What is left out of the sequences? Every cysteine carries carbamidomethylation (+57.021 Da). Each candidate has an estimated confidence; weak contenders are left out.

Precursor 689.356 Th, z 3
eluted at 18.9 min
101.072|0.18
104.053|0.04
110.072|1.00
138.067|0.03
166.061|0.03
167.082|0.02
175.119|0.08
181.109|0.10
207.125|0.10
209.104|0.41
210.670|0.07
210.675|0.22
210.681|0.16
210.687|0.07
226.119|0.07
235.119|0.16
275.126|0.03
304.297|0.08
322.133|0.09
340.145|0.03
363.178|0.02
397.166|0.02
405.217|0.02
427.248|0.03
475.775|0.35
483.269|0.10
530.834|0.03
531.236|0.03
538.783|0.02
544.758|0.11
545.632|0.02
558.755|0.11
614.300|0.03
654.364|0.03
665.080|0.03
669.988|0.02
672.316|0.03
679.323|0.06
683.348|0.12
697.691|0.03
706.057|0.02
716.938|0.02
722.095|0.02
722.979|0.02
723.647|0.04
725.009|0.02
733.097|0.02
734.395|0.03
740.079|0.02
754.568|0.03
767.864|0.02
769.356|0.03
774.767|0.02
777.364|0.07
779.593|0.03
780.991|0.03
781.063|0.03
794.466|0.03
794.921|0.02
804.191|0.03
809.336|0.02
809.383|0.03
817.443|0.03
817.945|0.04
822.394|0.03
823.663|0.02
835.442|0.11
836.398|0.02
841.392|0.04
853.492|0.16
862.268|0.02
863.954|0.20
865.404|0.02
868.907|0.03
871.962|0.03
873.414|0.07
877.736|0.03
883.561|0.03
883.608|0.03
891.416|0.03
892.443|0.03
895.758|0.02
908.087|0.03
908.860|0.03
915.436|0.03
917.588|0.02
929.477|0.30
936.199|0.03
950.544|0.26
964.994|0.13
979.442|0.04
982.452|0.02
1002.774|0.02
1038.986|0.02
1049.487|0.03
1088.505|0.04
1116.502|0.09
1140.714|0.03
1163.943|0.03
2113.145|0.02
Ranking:
- HAMGPGTVNGGHPPSALAPAAR - probable
Modified residues: none
Molecular formula: C88H140N30O26S
Calculated mass: 2065.0276 Da
Matched intensity: 57%
Backbone bonds with an ion: 9 of 21
Protein match: Cbp/p300-interacting transactivator 2 (CITED2, Q99967)
Observed mass: 2065.046 Da
Residues whose order the peaks leave open: P5-N9, P14-A21
Explained peaks: [(175.119, "y1"), (853.492, "y9"), (427.248, "y9^2"), (950.544, "y10"), (475.775, "y10^2"), (835.442, "y18^2"), (863.954, "y19^2"), (929.477, "y20^2"), (964.994, "y21^2"), (209.104, "b2"), (340.145, "b3"), (397.166, "b4"), (865.404, "b9"), (979.442, "b11"), (1116.502, "b12"), (558.755, "b12^2"), (322.133, "b3-H2O"), (181.109, "a2"), (1088.505, "a12"), (683.348, "p-H2O^3"), (207.125, "internal-HP-CO"), (235.119, "internal-HP"), (104.053, "imm M"), (110.072, "imm H")]

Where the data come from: Material from Homo sapiens was analysed. Sample conditions: strain: U2OS; material: cells; method: Q Exactive HF; fraction: F6. Digestion of the proteins employed trypsin. The spectra were recorded with HCD fragmentation.